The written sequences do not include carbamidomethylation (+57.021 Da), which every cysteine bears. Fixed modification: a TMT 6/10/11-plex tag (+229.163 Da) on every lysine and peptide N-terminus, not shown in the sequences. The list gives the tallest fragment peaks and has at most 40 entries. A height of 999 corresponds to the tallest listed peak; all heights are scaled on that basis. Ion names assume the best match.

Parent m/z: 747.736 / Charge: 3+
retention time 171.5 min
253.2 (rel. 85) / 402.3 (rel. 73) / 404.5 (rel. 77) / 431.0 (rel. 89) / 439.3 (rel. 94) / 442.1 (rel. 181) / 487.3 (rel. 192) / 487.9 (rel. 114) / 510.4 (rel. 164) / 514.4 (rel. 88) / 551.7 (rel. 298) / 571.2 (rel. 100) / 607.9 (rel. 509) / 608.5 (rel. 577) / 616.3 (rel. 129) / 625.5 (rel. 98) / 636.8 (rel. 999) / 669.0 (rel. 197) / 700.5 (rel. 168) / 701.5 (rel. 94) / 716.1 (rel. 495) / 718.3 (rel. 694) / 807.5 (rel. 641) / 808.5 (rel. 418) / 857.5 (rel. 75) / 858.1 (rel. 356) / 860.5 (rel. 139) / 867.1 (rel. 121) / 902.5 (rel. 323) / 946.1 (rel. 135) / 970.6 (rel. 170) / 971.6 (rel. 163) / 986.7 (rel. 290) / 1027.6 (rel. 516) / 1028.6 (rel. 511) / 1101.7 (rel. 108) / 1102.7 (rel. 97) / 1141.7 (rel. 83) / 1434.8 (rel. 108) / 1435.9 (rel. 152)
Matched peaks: 253.2 (y2) | 439.3 (y4) | 510.4 (y5) | 807.5 (y8) | 404.5 (y8^2+) | 970.6 (y9) | 1027.6 (y10) | 571.2 (y11^2+) | 514.4 (b3) | 700.5 (b5) | 860.5 (b6) | 431.0 (b6^2+) | 487.3 (b7^2+) | 1101.7 (b8) | 607.9 (b9^2+) | 636.8 (b10^2+) | 1434.8 (b11) | 718.3 (b11^2+) | 857.5 (b14-H2O^2+) | 701.5 (b5 iso1) | 808.5 (y8 iso1)
Peptide: NVASVCLQIGYPTVASVPH (confidence 0.99)
Modifications: only the fixed ones; Molecular formula: C97[13C]4H162N25[15N]O29S; Monoisotopic mass: 2240.1826 Da; Bonds covered: 11 of 18; From protein: Large ribosomal subunit protein uL10 (RPLP0, P05388); Neutral mass: 2240.186 Da; Termini: one end was not made by the enzyme

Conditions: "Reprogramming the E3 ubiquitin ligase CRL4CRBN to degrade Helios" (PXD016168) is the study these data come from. Derived from Homo sapiens. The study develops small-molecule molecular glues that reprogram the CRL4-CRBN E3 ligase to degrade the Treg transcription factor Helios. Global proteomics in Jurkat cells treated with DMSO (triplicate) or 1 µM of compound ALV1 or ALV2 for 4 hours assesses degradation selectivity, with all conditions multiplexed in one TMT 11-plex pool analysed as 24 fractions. Sample details: run type: fraction series; strain: Jurkat; material: cells; health: T-cell acute lymphoblastic leukemia cell line; time: 4 hours; tmt channels: vehicle (DMSO) x3, ALV1 1 µM, ALV2 1 µM; fraction: 20. Protein cleavage by trypsin. Fragmentation was carried out by CID, with Orbitrap Fusion Lumos as the instrument. Fragment m/z values are accurate only to about 0.5.